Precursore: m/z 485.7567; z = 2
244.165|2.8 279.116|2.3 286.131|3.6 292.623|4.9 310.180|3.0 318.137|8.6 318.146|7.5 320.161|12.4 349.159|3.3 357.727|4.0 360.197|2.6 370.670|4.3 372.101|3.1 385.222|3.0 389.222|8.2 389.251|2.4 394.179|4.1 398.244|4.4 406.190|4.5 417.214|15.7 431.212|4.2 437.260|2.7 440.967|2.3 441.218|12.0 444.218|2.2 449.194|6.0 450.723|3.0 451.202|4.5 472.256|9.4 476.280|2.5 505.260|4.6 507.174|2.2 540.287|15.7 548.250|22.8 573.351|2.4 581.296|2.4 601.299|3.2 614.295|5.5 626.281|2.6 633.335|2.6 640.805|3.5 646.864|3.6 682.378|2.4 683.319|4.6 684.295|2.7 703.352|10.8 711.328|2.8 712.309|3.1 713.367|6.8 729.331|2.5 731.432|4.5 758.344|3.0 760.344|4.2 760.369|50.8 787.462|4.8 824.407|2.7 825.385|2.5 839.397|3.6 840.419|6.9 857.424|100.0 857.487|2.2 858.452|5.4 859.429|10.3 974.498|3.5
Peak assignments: 857.424 y7 | 760.369 y6 | 417.214 int PGYV | 540.287 y4 | 320.161 int GYV | 441.218 y3 | 703.352 y5 | 318.146 int PGY | 451.202 int GYVM | 394.179 int YVM | 310.180 y2 | 824.407 b7
Proposed sequence: LPGYVMYK
Reliability: almost certain, 99%
Elemental formula: C47H71N9O11S
Theoretical neutral mass: 969.4994 Da
Precursor error: -0.5 ppm
Intensity explained: 51%
Backbone bonds with an ion: 7 of 7
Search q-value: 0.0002
From protein: Leu/Ile/Val-binding protein homolog 1 (BruAb1_1767, Q57B99)
Position in protein: 350-357
Protein's organism: Brucella abortus
Measured neutral mass: 969.499 Da
Order not fixed by the main ion series: none

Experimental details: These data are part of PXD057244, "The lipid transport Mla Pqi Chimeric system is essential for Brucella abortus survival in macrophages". Source species: Brucella abortus. Sample conditions: material: cell lysate; extract: Strep-tag affinity pull-down of MpcA (MagStrep XT beads). The protein sample was treated with trypsin for digestion. Spectrometer: timsTOF Pro.